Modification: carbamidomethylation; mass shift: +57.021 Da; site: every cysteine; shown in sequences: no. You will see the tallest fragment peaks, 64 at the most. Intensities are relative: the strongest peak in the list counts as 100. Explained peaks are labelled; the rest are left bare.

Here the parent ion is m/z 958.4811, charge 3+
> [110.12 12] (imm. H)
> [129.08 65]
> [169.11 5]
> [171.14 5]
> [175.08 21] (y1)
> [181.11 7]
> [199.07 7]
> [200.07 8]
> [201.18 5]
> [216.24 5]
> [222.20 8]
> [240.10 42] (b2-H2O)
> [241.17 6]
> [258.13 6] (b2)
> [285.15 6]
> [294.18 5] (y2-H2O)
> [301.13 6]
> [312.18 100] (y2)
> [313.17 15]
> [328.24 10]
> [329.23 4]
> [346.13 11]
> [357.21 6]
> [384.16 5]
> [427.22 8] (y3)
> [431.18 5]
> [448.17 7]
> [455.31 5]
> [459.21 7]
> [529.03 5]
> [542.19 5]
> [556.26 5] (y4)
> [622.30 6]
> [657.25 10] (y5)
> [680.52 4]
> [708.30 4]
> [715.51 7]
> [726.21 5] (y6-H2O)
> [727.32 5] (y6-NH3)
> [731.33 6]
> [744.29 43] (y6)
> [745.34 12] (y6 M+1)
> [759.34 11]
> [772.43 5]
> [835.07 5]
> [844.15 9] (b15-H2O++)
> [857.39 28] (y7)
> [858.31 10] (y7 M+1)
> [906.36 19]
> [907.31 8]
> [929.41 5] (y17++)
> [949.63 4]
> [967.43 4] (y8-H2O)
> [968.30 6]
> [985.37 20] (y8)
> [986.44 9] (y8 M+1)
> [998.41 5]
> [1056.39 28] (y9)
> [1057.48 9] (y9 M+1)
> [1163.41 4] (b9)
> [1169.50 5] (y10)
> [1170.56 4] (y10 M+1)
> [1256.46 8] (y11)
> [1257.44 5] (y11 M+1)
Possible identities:
1. EKPTFIYHFPASQASLAQISTEDHR (0.98)
PTMs: none | Molecular formula: C129H193N35O40 | Bonds covered: 14 of 24 | Residues the ladder does not order: E1-K2, P3-H8, P10-A14

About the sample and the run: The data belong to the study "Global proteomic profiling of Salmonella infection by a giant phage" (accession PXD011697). Species: Salmonella phage SPN3US. Experimental condition: material: cells; medium: M9CA medium with glucose. The peptides come from proteins digested with trypsin. The data come from Orbitrap Fusion Lumos. MS2 resolution: low (0.5 m/z tolerance).